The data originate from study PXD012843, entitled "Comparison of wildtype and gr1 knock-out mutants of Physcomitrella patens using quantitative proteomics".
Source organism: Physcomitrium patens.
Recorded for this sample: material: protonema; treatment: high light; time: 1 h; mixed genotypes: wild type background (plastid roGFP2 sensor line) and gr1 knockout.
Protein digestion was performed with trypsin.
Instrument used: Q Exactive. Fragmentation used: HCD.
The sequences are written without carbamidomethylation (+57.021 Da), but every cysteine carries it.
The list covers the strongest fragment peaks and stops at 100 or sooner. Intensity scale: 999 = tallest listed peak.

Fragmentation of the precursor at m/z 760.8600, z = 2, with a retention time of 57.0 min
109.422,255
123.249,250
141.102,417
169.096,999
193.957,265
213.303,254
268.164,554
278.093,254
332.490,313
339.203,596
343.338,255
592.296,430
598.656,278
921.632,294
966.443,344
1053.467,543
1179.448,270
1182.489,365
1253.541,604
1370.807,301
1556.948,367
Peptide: APVAESTASDVGDSSK (90%)
Mods: none
Formula: C61H101N17O28
Monoisotopic mass: 1519.7002 Da
Backbone bonds with an ion: 6 of 15
Species: Physcomitrium patens
Order taken from the database: A1-P2, T7-D10, V11-K16
Explained peaks: 592.296 y(6), 966.443 y(10), 1053.467 y(11), 1182.489 y(12), 1253.541 y(13), 169.096 b(2), 268.164 b(3), 339.203 b(4), 141.102 a(2)